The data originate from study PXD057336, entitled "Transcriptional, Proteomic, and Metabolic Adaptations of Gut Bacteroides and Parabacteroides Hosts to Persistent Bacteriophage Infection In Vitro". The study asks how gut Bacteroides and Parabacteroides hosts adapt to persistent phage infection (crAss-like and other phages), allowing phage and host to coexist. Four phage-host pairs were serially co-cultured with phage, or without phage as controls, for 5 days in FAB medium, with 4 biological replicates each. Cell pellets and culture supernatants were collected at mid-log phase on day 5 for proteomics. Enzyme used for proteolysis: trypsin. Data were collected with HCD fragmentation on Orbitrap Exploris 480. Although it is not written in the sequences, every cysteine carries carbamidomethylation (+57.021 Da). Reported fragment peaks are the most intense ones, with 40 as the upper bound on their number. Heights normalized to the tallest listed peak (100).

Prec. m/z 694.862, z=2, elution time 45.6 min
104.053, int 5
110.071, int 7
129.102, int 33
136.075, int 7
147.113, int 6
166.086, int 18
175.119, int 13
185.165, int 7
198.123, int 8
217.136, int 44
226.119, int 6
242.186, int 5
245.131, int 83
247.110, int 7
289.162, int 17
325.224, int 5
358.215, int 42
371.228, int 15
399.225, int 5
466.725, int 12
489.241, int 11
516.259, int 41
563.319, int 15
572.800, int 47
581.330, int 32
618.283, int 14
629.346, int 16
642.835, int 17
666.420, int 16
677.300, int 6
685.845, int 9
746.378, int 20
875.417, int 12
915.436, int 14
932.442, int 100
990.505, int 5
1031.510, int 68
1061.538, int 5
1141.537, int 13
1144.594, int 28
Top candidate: MLIVGEKEAENR (99%)
Molecular formula: C58H101N17O20S
Matched intensity: 69%
Precursor neutral mass: 1387.709 Da
Stretches of unproven order: A9-E10
Explained peaks:
mz,ion
104.053,M immonium
175.119,y1
217.136,a2
245.131,b2
289.162,y2
358.215,b3
399.225,internal IVGE
466.725,y8(2+)
489.241,y4
516.259,y9(2+)
572.800,y10(2+)
618.283,y5
629.346,y11(2+)
746.378,y6
875.417,y7
932.442,y8
1031.510,y9
1144.594,y10